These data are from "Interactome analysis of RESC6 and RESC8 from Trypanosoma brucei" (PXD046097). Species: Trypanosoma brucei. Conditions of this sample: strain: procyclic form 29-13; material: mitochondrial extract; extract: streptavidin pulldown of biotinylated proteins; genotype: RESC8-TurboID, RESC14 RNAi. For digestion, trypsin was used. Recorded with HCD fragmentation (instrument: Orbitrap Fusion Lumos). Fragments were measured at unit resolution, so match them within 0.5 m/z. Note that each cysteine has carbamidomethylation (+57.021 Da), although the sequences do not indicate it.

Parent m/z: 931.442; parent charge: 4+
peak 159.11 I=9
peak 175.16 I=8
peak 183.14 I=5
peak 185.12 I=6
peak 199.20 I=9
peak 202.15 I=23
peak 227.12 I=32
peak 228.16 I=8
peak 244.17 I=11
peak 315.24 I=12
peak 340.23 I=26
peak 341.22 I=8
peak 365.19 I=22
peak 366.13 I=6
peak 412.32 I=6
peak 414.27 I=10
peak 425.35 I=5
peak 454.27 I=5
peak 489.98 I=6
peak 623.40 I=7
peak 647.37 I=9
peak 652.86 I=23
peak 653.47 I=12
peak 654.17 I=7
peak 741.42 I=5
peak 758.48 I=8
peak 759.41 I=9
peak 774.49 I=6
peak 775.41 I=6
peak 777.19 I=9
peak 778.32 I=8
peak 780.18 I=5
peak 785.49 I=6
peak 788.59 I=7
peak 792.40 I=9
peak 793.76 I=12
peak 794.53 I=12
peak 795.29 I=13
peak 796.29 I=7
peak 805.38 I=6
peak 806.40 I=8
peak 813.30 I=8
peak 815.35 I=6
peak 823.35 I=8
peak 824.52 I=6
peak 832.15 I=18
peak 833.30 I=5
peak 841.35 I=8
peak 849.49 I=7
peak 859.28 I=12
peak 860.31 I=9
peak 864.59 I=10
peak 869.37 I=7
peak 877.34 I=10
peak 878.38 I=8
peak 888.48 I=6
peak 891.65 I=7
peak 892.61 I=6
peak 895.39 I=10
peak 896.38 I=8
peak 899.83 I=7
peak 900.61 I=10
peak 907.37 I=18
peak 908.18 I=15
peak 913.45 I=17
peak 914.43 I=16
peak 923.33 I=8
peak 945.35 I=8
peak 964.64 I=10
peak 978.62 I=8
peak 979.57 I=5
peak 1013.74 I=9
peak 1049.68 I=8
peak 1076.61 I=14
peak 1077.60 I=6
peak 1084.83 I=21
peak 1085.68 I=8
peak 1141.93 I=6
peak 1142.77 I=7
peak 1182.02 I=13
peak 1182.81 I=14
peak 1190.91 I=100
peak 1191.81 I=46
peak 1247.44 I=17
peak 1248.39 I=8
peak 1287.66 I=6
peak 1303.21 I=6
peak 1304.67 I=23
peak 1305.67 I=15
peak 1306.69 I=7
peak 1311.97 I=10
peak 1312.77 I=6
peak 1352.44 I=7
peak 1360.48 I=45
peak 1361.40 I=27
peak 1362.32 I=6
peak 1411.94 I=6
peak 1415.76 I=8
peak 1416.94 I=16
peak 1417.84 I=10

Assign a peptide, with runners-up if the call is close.
SNYIDQAVLPELPDAAVQAGNHDPNDESDTTNRR
Confidence: secure, 99%

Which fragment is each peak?
y22(2+) at 1190.91, y25(2+) at 1360.48, y11(2+) at 652.86, y11 at 1304.67, b2 at 202.15, b3 at 365.19, y20(2+) at 1084.83, y25(3+) at 907.37, y23(2+) at 1247.44, y26(2+) at 1416.94, y11 13C at 1305.67, y15(2+) at 864.59, y24(2+) at 1311.97, y18(2+) at 1013.74, y5 at 647.37, b7 at 792.40, y8 at 978.62, y1 at 175.16, b8 at 891.65, y7 at 849.49, y11-17 at 1287.66, y8(2+) at 489.98, b7-17 at 775.41, b3 13C at 366.13, b2-17 at 185.12, b7-18 at 774.49, y8 13C at 979.57, y7(2+) at 425.35